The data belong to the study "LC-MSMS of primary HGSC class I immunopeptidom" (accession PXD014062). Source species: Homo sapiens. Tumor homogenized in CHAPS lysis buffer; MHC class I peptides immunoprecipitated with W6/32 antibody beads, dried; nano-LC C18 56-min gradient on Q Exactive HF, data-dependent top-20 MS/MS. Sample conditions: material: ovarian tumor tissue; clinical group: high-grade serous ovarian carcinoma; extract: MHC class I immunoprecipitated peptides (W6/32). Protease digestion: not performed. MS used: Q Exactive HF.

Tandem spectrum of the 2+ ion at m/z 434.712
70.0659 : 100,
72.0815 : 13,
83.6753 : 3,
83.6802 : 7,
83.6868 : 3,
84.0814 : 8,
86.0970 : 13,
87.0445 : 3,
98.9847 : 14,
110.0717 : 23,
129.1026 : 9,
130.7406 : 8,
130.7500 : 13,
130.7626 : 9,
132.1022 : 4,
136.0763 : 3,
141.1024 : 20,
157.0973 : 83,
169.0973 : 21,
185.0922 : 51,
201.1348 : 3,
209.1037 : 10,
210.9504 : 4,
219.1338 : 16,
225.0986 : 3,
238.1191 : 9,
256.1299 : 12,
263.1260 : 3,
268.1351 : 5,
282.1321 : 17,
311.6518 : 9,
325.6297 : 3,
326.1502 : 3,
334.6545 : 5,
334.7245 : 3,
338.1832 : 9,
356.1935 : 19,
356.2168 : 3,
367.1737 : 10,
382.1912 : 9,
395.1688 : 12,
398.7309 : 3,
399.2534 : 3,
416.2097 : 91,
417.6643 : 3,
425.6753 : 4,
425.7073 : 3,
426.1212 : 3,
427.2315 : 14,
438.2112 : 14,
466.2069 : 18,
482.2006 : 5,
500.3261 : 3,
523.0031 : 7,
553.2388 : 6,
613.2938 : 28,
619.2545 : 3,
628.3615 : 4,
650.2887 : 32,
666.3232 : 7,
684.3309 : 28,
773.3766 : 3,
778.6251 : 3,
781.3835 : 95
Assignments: y_1 = 132.1022, y_2 = 219.1338, y_3 = 356.1935, y_4 = 427.2315, y_6 = 613.2938, y_7 = 684.3309, y_8 = 781.3835, b_2 = 185.0922, b_3 = 256.1299, b_7 = 650.2887, y_3-H2O = 338.1832, y_7-H2O = 666.3232, y_8-H2O^2 = 382.1912, b_3-H2O = 238.1191, a_2 = 157.0973, prec-H2O^2 = 425.7073, internal PA-CO = 141.1024, internal PA = 169.0973, internal AH = 209.1037, internal HS = 225.0986, internal GEAH = 395.1688, P immonium = 70.0659, L/I immonium = 86.0970, H immonium = 110.0717
Peptide: SPAGEAHSL
Assignment confidence: confident
Calculated mass: 867.4086 Da | Explained intensity: 65% | Cleavages seen: 7 of 8 | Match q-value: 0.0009 | Protein: Mucin-16 (MUC16, Q8WXI7) | Position in protein: 2523-2531 | Organism: Homo sapiens | Measured neutral mass: 867.409 Da | Order taken from the database: G4-E5